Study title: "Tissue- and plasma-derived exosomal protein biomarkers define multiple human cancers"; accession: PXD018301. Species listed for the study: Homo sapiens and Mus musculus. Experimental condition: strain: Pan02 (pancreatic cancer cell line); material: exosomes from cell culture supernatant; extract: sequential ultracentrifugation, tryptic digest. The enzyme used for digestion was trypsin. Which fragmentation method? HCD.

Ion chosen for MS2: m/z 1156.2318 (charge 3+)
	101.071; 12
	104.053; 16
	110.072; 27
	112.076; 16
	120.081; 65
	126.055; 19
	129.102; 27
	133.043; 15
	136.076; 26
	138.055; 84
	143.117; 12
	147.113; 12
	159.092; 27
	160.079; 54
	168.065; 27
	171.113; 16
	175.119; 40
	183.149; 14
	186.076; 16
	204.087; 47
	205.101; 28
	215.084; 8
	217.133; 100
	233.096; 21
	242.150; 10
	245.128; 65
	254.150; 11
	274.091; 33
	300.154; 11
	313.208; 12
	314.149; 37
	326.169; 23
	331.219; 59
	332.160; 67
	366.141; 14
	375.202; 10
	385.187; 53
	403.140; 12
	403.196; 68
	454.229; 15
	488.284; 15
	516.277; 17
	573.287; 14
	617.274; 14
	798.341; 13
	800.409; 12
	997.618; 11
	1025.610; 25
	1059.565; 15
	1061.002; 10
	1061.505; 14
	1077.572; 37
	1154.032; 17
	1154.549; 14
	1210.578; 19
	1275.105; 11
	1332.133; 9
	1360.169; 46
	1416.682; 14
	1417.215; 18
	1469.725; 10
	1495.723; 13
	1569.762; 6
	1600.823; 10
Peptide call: MTPFSAIGLELWSMTSDIFFDNFIISGDRR [0.90]
Molecular formula: C158H236N38O46S2
Calculated mass: 3465.6737 Da
Precursor mass error: -0.0 ppm
Explained intensity: 46%
Bonds covered: 12 of 29
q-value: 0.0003
Organism: Mus musculus
Neutral mass: 3465.674 Da
Interpreted peaks: immonium M (104.053), immonium F (120.081), immonium W (159.092), y1 (175.119), a2 (205.101), b2-H2O (215.084), b2 (233.096), AIG internal (242.150), GLE internal (300.154), y2-H2O (313.208), PFS-H2O internal (314.149), y2 (331.219), PFS internal (332.160), NFI internal (375.202), PFSA internal (403.196), NFII internal (488.284), PFSAI internal (516.277), b6-H2O (617.274), y13^2+ (800.409), y9-H2O (1059.565), y18^2+ (1061.002), y18^2+ isotope (1061.505), y9 (1077.572), y19^2+ (1154.032), y20^2+ (1210.578), y21^2+ (1275.105), y23^2+ (1360.169), y24^2+ (1416.682), y12-NH3 (1469.725), y26^2+ (1495.723)